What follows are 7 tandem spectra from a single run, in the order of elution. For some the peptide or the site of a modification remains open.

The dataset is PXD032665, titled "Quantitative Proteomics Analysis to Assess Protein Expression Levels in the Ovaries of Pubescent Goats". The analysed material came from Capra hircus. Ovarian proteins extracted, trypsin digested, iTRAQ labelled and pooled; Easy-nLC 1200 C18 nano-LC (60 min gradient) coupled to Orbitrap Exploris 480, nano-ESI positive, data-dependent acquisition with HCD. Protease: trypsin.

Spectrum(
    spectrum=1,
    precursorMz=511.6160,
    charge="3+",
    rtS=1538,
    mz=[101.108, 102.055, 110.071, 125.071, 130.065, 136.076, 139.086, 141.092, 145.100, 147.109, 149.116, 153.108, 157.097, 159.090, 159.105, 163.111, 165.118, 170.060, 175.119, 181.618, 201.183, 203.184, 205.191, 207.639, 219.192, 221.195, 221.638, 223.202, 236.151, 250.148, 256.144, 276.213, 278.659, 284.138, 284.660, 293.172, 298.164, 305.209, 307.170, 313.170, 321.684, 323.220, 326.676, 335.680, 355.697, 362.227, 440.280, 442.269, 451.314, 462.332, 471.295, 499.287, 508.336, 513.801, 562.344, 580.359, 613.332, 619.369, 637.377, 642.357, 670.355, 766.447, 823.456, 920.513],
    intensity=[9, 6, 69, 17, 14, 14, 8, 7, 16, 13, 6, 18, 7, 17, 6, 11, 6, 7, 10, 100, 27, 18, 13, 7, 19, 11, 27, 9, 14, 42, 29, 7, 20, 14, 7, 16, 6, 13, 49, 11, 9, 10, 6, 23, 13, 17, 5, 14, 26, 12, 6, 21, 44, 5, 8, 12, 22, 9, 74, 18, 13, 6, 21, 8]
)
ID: no confident match

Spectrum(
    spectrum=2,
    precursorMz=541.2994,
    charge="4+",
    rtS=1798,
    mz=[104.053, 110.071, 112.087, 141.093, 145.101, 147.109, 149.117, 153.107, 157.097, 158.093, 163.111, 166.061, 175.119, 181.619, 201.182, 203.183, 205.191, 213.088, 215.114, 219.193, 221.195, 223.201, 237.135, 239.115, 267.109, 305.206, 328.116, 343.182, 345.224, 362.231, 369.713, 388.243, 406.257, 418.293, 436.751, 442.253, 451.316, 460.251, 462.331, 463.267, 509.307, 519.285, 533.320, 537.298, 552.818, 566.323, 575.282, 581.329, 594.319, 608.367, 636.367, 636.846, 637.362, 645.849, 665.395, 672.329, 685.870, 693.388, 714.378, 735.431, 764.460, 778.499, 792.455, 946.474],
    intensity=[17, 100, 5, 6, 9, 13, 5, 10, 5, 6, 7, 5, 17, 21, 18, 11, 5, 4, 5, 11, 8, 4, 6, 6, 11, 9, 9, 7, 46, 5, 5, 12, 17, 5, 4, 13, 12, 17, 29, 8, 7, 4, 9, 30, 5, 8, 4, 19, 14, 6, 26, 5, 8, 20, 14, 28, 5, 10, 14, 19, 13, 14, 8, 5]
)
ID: [+304.2054]-TMVVHE[+57.0215]K[+304.2054]PDDLGR (0.75); something unlisted (0.25)
Interpreted peaks: imm. H (110.07); y3 (345.22); b2 (537.30); y6 (672.33); b3 (636.37); y8^2 (645.85); b4 (735.43); y4 (460.25); b1 (406.26); imm. M (104.05); y1 (175.12); y9^2 (714.38); a2 (509.31); int VH (237.14); y1-NH3 (158.09); a3 (608.37); y7^2 (552.82); imm. R-NH3 (112.09); y2-NH3 (215.11); y8-H2O^2 (636.85); b2-H2O (519.29); y5 (575.28); b5^2 (436.75); int PD (213.09)

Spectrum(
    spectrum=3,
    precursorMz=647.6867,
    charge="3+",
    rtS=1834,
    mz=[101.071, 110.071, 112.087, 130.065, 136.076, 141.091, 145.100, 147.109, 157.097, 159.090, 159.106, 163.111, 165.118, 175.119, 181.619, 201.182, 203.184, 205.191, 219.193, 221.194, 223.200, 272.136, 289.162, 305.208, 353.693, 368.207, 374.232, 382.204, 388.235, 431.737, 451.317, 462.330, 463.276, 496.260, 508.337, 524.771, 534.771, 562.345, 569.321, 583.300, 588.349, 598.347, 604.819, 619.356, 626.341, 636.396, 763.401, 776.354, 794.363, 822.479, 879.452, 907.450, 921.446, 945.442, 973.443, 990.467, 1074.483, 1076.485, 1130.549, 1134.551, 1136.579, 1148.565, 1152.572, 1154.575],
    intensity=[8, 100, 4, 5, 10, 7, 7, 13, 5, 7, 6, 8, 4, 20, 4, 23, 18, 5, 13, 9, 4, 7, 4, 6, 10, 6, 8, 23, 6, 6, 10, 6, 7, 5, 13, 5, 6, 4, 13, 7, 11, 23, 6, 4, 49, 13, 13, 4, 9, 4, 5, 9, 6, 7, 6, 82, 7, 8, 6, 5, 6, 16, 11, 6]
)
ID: none found

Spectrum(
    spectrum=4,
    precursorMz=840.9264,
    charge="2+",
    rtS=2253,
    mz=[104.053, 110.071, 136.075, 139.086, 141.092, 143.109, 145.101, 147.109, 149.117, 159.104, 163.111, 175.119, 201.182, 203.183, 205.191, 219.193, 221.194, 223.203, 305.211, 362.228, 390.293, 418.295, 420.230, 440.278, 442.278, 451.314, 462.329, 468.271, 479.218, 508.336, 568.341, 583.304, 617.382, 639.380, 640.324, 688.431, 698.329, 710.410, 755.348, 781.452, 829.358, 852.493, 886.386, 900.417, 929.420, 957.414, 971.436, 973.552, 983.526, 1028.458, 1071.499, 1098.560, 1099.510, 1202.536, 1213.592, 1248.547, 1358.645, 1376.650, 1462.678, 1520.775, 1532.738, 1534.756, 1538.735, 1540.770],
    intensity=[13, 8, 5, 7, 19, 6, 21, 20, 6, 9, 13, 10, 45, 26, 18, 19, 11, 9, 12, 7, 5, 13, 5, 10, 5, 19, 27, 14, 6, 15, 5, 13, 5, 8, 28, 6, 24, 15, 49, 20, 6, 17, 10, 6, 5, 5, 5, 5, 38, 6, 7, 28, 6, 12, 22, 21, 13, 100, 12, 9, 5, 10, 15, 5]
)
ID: [+304.2054]-YDDMAAAM[+57.0215]K[+304.2054] (0.75); something unlisted (0.25)
Interpreted peaks: y6 (983.53); y7 (1098.56); b3 (698.33); y8 (1213.59); y4 (781.45); y1 (451.31); y5 (852.49); y3 (710.41); b1 (468.27); imm. M (104.05); b2 (583.30); tag ion (305.21); a1 (440.28); y2 (639.38); b5 (900.42); b4 (829.36); imm. Y (136.08); b6 (971.44)

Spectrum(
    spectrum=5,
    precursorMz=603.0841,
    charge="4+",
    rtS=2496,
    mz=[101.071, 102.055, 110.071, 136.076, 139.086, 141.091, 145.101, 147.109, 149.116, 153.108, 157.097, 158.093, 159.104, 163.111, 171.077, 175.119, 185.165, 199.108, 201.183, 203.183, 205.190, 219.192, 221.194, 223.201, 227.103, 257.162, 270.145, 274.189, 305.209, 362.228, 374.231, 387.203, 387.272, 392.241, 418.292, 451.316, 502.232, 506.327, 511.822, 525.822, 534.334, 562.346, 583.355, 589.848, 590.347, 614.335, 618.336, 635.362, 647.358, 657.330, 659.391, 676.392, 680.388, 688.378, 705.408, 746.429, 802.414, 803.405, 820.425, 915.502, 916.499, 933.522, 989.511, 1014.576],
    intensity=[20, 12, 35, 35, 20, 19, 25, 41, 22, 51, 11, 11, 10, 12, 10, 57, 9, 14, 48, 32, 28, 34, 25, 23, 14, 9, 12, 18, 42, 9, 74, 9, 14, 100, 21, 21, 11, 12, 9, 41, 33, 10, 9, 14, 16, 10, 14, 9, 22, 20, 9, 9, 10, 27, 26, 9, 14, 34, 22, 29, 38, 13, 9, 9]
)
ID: no peptide assigned

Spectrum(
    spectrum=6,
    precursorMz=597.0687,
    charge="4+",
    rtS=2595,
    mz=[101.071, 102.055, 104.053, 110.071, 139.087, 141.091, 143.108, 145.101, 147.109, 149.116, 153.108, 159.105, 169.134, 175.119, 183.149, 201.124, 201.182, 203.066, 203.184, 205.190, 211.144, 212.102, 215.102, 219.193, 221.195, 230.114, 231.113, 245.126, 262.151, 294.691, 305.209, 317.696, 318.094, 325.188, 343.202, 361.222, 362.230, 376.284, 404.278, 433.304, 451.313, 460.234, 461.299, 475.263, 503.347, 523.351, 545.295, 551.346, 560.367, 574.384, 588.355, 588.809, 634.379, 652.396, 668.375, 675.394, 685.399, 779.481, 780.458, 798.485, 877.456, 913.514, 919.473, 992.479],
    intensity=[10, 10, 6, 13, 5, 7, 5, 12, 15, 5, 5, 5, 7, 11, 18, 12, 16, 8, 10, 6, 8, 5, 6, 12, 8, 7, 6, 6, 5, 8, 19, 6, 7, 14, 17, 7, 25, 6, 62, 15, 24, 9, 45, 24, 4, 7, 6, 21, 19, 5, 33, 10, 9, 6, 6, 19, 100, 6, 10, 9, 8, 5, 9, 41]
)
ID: [+304.2054]-VFTQEADLSGITDDHK[+304.2054] isolated at M+1 (0.99)
Interpreted peaks: y3-H2O (685.40); b1 (404.28); y1 (451.31); b2 (551.35); tag ion (305.21); y3-H2O^2 (343.20); y1-H2O (433.30); imm. H (110.07); imm. Q (101.07); b4 (780.46); imm. E (102.06); y8^2 (588.81); b3-H2O (634.38); y5 (919.47); y2^2 (294.69); a2 (523.35); a1 (376.28); y7^2 (545.30); b3 (652.40)

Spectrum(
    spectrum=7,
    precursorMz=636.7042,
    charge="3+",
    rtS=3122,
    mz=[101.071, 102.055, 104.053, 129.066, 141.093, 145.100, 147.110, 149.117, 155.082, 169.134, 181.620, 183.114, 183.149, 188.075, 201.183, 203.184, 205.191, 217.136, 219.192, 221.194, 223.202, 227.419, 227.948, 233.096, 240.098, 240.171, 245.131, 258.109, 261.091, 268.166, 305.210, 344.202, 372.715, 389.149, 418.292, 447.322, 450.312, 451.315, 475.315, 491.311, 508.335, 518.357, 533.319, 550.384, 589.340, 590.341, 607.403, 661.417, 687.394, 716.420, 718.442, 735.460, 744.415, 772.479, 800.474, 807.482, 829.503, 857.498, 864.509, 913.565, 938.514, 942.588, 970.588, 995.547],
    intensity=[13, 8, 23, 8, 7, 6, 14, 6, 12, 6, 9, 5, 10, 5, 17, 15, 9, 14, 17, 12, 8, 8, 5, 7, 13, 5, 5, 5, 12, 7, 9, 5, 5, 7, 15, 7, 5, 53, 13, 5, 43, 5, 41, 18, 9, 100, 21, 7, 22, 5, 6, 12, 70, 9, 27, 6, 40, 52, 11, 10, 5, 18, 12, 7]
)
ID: [+304.2054]-LD[+57.0215]PGLIMEQVK[+304.2054] (0.70); something unlisted (0.30)
Interpreted peaks: b2 (590.34); b4 (744.42); y1 (451.32); b5 (857.50); a5 (829.50); imm. M (104.05); b3 (687.39); a6 (942.59); y2 (550.38); b1 (418.29); imm. Q (101.07); b6 (970.59); tag ion (305.21); imm. E (102.06); int PGL (268.17); int MEQ (389.15); y3-NH3 (661.42); y4 (807.48); y5 (938.51); a4 (716.42)